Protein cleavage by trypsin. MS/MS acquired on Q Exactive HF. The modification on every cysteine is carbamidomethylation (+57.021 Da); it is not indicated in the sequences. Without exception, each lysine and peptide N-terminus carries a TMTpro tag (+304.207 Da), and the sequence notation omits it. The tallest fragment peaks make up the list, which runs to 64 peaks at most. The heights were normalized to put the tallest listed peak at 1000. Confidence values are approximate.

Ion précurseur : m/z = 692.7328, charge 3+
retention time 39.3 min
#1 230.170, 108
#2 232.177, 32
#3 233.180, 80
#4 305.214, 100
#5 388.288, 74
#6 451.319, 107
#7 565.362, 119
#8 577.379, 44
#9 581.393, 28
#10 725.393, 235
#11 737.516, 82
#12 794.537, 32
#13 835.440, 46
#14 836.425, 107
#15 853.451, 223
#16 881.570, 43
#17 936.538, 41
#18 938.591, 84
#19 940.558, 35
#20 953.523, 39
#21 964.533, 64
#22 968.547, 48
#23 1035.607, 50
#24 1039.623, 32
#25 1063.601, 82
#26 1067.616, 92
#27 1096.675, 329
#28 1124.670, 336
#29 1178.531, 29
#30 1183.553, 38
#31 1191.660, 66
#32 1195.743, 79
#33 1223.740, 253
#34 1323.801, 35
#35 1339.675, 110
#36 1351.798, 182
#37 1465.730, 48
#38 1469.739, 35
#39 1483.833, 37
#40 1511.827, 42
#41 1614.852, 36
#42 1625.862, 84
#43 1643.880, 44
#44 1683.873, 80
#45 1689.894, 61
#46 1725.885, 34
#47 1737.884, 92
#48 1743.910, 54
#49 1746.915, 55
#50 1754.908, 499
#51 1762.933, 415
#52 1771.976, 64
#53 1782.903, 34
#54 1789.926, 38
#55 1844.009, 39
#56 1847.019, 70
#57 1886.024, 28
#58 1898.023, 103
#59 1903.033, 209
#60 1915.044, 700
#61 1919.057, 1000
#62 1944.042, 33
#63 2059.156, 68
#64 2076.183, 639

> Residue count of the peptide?
Number of residues: 10.

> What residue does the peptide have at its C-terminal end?
Lysine, written K.

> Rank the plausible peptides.
KGSGWVQCNK
Chance of being right: 0.99
Other candidates: none

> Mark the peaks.
tag ion 305.214
y1 451.319
y2 565.362
y3 725.393
b1 737.516
b2 794.537
y4-H2O 835.440
y4-NH3 836.425
y4 853.451
b3 881.570
b4 938.591
a5 1096.675
b5 1124.670
a6 1195.743
b6 1223.740
a7 1323.801
y9 1339.675
b7 1351.798
a8 1483.833
b8 1511.827
b9 1625.862
precursor 2076.183